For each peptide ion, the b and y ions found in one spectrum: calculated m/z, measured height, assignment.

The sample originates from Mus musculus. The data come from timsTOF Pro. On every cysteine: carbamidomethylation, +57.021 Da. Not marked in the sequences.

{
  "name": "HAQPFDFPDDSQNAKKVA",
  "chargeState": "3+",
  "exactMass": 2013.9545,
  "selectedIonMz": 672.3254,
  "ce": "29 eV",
  "m_z": [337.162, 422.193, 445.313, 470.719, 581.283, 585.746, 586.799, 630.393, 660.333, 696.310, 717.847, 791.381, 839.907, 843.378, 845.484, 903.936, 939.455, 1075.538],
  "i": [0.825, 0.675, 0.281, 0.272, 0.158, 0.658, 0.605, 0.465, 0.509, 1.000, 0.482, 0.544, 0.412, 0.562, 0.597, 0.570, 0.562, 0.175],
  "ion": ["b3", "b7^2+", "y4", "b8^2+", "b5", "b10^2+", "y11^2+", "y6", "y12^2+", "b6", "y13^2+", "y14^2+", "y15^2+", "b7", "y8", "y16^2+", "y17^2+", "y10"]
}

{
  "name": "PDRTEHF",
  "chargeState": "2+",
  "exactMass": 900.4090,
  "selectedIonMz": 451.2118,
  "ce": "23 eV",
  "m_z": [303.145, 369.188, 432.188, 470.236, 533.235, 599.278, 689.337, 736.337, 804.363],
  "i": [0.200, 0.140, 0.169, 0.176, 0.116, 1.000, 0.178, 0.306, 0.164],
  "ion": ["y2", "b3", "y3", "b4", "y4", "b5", "y5", "b6", "y6"]
}

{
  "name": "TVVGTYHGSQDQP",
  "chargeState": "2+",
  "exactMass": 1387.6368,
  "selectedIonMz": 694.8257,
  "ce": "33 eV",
  "m_z": [300.192, 359.156, 487.215, 758.383, 768.327, 815.405, 902.437, 931.390, 1030.495, 1032.438, 1089.460],
  "i": [0.924, 0.837, 0.576, 0.717, 1.000, 0.750, 0.717, 0.913, 0.935, 0.261, 0.565],
  "ion": ["b3", "y3", "y4", "b7", "y7", "b8", "b9", "y8", "b10", "y9", "y10"]
}

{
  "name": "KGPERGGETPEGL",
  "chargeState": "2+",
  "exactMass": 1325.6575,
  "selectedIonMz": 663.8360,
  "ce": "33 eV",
  "m_z": [318.166, 415.219, 516.266, 568.320, 625.342, 811.406, 912.453, 915.453, 1044.496],
  "i": [0.389, 0.833, 0.986, 0.681, 0.722, 1.000, 0.847, 0.333, 0.153],
  "ion": ["y3", "y4", "y5", "b5", "b6", "b8", "b9", "y9", "y10"]
}

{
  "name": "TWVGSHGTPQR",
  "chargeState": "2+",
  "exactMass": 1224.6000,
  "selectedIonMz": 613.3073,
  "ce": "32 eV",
  "m_z": [387.203, 400.230, 501.278, 558.299, 668.315, 695.358, 725.337, 782.390, 839.412, 938.480],
  "i": [1.000, 0.294, 0.835, 0.859, 0.294, 0.588, 0.459, 0.471, 0.835, 0.553],
  "ion": ["b3", "y3", "y4", "y5", "b6", "y6", "b7", "y7", "y8", "y9"]
}

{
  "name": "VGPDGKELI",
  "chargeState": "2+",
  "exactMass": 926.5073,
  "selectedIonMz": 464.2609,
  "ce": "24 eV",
  "m_z": [369.177, 374.229, 426.198, 554.293, 559.345, 674.372, 683.336, 771.425, 796.420, 828.446],
  "i": [0.712, 0.429, 0.056, 0.209, 0.412, 0.486, 0.277, 1.000, 0.339, 0.774],
  "ion": ["b4", "y3", "b5", "b6", "y5", "y6", "b7", "y7", "b8", "y8"]
}

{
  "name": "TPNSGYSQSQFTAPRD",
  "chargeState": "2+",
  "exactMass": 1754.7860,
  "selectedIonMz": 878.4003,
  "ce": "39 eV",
  "m_z": [387.199, 400.183, 457.204, 458.236, 559.283, 620.267, 834.410, 835.358, 921.442, 922.390, 1049.501, 1050.449],
  "i": [0.622, 0.544, 1.000, 0.222, 0.544, 0.600, 0.678, 0.767, 0.556, 0.567, 0.722, 0.422],
  "ion": ["y3", "b4", "b5", "y4", "y5", "b6", "y7", "b8", "y8", "b9", "y9", "b10"]
}

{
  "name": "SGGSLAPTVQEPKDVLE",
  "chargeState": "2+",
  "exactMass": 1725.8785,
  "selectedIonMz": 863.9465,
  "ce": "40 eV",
  "m_z": [402.198, 473.235, 671.336, 700.388, 770.404, 829.430, 957.489, 1027.505, 1056.557],
  "i": [0.362, 0.819, 0.192, 0.458, 1.000, 0.542, 0.287, 0.479, 0.681],
  "ion": ["b5", "b6", "b8", "y6", "b9", "y7", "y8", "b11", "y9"]
}

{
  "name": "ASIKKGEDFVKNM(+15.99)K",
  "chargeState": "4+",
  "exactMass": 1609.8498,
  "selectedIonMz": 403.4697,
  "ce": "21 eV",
  "m_z": [391.715, 408.191, 415.224, 488.759, 513.750, 536.286, 538.293, 542.261, 606.308, 670.356, 782.423, 829.441, 1083.514],
  "i": [0.734, 0.416, 0.549, 0.558, 0.584, 0.522, 0.920, 0.531, 0.637, 1.000, 0.097, 0.469, 0.168],
  "ion": ["y6^2+", "y3", "b8^2+", "b9^2+", "y8^2+", "y4", "b10^2+", "y9^2+", "y10^2+", "y11^2+", "y6", "b8", "y9"]
}

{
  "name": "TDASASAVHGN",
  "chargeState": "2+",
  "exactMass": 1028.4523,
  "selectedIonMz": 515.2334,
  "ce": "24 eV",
  "m_z": [375.151, 446.188, 497.247, 533.220, 584.279, 655.316, 742.348, 813.385, 840.385],
  "i": [0.700, 1.000, 0.137, 0.625, 0.625, 0.450, 0.112, 0.513, 0.700],
  "ion": ["b4", "b5", "y5", "b6", "y6", "y7", "y8", "y9", "b9"]
}